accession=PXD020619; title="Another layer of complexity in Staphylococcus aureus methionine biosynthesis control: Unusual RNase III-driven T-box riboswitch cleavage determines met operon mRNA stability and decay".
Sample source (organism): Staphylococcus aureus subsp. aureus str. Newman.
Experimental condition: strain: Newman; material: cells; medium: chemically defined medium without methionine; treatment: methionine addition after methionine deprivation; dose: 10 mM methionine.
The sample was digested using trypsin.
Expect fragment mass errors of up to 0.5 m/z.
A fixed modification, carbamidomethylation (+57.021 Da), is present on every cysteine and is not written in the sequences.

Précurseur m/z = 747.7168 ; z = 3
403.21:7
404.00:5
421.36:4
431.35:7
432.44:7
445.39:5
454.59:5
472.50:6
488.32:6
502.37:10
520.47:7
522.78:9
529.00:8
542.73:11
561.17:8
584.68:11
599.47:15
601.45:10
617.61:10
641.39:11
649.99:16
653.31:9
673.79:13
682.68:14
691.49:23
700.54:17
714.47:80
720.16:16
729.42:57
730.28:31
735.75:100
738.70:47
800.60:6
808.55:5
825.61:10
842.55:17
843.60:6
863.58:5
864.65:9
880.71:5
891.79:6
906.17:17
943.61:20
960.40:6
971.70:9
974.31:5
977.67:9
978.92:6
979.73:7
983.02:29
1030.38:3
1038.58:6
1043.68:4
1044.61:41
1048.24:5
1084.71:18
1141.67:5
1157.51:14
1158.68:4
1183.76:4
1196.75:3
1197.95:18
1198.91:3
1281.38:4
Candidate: IYSNK[+8.0142]NNELITTQPADFEK[+8.0142]
Confidence in the match: 99%
Runners-up: none
Chemical formula: C86[13C]12H153N21[15N]4O34 | Mass error: -0.4 ppm | Explained intensity: 36% | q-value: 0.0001 | From protein: Lipoteichoic acid synthase (ltaS, Q99VQ4) | Measured neutral mass: 2240.129 Da
Fragment annotation:
431.35 → y3
714.47 → y6
943.61 → y8
472.50 → y8^2+
1044.61 → y9
522.78 → y9^2+
983.02 → y17^2+
971.70 → b8
1084.71 → b9
649.99 → b11^2+
906.17 → b16^2+
979.73 → b17^2+
599.47 → b10^2+ or y5-18
691.49 → b12-18^2+ or y12-18^2+
825.61 → b7-17 or y7-17
842.55 → y7 or b7